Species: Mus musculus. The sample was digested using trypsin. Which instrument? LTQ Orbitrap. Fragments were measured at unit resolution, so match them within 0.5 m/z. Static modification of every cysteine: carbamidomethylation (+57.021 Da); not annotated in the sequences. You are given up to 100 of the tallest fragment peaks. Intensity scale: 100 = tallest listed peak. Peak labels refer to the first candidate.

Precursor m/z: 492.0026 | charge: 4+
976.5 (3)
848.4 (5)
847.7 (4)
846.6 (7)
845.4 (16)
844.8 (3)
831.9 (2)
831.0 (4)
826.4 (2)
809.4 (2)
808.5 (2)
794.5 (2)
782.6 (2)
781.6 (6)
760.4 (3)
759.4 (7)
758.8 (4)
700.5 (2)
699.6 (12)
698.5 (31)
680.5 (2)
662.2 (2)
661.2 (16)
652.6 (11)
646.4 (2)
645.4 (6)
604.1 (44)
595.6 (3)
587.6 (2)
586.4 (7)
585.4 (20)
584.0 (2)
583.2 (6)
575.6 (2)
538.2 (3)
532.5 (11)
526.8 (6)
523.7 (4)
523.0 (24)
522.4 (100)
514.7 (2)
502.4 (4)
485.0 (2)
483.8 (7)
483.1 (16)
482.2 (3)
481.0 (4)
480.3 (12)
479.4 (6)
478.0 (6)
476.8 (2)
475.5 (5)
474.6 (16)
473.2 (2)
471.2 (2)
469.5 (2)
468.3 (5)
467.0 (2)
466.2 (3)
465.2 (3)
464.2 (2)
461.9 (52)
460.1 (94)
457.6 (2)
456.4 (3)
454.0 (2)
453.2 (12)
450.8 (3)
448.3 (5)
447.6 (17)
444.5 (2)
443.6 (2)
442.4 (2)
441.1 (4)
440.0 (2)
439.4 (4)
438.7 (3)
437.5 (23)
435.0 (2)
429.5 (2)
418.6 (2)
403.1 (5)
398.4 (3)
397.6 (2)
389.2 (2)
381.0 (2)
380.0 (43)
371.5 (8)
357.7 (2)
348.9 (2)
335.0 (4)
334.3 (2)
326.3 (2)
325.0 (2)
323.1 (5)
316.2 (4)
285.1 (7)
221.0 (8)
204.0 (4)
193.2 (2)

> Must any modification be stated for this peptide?
No modifications to list.

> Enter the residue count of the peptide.
Residue count: 17.

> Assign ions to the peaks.
| m/z | ion |
|---|---|
| 460.1 | y(4) |
| 437.5 | y(8)++ |
| 522.4 | y(10)++ |
| 604.1 | y(11)++ |
| 532.5 | y(14)+++ |
| 759.4 | b(6) |
| 461.9 | b(7)++ |
| 380.0 | y(7)++ or b(6)++ |
| 661.2 | y(12)++ or b(11)++ |
| 760.4 | b(6) M+1 |

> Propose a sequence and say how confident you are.
#1 KLENCNYAVDLGKNQAK [very high]

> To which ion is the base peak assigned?
m/z 522.4 is identified as y(10)++, representing the last 10 residues (AVDLGKNQAK), charge 2+.

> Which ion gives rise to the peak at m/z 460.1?
The signal at m/z 460.1 corresponds to y(4), namely the last 4 residues (NQAK), charge 1+.